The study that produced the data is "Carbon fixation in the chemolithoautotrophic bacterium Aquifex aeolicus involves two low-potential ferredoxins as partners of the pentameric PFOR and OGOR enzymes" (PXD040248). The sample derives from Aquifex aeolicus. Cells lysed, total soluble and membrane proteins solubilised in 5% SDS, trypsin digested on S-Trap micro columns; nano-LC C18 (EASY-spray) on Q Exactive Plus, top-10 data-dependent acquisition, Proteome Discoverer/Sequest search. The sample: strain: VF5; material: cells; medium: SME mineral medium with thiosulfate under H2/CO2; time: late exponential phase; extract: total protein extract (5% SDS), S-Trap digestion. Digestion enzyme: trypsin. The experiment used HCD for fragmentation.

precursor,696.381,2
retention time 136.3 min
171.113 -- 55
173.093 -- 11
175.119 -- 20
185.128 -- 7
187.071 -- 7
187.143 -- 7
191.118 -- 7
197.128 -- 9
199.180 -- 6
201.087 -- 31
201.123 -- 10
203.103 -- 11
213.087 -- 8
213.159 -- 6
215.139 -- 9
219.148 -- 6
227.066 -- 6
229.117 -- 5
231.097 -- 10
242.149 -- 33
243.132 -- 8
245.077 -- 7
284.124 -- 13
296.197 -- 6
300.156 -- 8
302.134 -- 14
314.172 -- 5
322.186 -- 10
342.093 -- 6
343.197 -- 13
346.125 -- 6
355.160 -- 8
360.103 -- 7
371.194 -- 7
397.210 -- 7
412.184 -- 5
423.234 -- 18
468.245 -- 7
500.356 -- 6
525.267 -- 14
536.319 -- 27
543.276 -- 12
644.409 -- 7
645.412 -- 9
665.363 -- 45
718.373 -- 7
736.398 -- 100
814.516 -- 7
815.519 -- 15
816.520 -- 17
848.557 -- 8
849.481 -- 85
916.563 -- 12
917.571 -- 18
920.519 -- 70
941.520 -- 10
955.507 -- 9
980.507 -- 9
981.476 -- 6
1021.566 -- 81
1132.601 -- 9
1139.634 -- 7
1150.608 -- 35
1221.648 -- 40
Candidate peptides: {"GIAETALAELTFR": "99%"}
Mods: none
Matched intensity: 75%
Backbone bonds with an ion: 11 of 12
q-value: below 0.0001
Precursor neutral mass: 1390.747 Da
Order not fixed by the main ion series: G1-I2
Peak assignments: y6 736.40; y7 849.48; y9 1021.57; y8 920.52; b2 171.11; y5 665.36; y11 1221.65; y10 1150.61; b3 242.15; int(AE) 201.09; y4 536.32; y1 175.12; y3 423.23; int(AET) 302.13; b6-H2O 525.27; a4 343.20; int(AET-H2O) 284.12; b6 543.28; int(ET-CO) 203.10; int(TA) 173.09; y2 322.19; int(ET) 231.10; int(LT) 215.14; int(LT-H2O) 197.13; y10-H2O 1132.60; int(EL) 243.13; int(ET-H2O) 213.09; int(IA) 185.13; b4 371.19; int(LT-CO) 187.14; int(IAE) 314.17